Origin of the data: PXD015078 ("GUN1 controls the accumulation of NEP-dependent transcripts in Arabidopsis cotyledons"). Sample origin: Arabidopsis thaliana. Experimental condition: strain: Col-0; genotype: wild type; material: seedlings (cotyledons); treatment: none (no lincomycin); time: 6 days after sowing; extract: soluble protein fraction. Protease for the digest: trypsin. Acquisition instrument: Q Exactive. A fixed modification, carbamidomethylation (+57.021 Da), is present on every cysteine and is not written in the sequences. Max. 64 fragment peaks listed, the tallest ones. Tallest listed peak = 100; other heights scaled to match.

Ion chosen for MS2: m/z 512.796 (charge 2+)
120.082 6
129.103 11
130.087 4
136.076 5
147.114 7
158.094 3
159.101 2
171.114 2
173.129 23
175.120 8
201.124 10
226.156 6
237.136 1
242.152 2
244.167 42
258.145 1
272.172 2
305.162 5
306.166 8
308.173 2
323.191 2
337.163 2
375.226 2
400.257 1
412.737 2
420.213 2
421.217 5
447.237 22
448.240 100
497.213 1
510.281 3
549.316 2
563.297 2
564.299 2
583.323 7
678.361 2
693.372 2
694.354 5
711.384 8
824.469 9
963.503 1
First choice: SLIQAHVEK
Estimated probability: 99%
Competing matches: none in contention
Mods: none; Explained intensity: 28%; Bonds covered: 5 of 8; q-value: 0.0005; Observed mass: 1023.577 Da; Residues whose order the peaks leave open: S1-L2, A5-H6, V7-E8
Peak labels: y1-H2O 129.103, y1-NH3 130.087, y1 147.114, a2 173.129, b2 201.124, y2-H2O 258.145, internal-AHV 308.173, internal-QAH 337.163, y3 375.226, y7²⁺ 412.737, y5 583.323, y6-H2O 693.372, y6-NH3 694.354, y6 711.384, y7 824.469